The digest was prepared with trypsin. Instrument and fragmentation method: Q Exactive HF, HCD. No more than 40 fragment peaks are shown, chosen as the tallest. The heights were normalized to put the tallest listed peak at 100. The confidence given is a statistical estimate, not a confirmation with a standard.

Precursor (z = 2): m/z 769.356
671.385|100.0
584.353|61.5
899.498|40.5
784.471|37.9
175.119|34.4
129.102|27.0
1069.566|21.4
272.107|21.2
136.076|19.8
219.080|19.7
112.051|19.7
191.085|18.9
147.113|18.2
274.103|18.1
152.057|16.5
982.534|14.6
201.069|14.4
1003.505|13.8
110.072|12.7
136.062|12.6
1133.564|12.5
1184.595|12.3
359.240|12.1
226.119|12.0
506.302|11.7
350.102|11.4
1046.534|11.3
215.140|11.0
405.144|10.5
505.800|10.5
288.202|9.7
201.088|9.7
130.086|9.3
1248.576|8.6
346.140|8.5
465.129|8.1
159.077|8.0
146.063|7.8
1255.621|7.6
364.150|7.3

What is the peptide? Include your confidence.
MSADSM(+15.99)DISPQAIR
Confidence: very high

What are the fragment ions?
| m/z | ion |
|---|---|
| 159.077 | int. SA |
| 175.119 | y1 |
| 191.085 | a2 |
| 201.069 | b2-H2O |
| 219.080 | b2 |
| 226.119 | int. PQ |
| 272.107 | b3-H2O |
| 274.103 | int. SAD |
| 288.202 | y2 |
| 350.102 | int. DSM(+15.99) |
| 359.240 | y3 |
| 405.144 | b4 |
| 465.129 | int. DSM(+15.99)D |
| 584.353 | y5 |
| 671.385 | y6 |
| 784.471 | y7 |
| 899.498 | y8 |
| 982.534 | y9-CH4SO |
| 1046.534 | y9 |
| 1069.566 | y10-CH4SO |
| 1133.564 | y10 |
| 1184.595 | y11-CH4SO |

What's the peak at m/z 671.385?
m/z 671.385, ion y6, the last 6 residues (SPQAIR), charge 1+.

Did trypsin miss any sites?
The peptide contains none.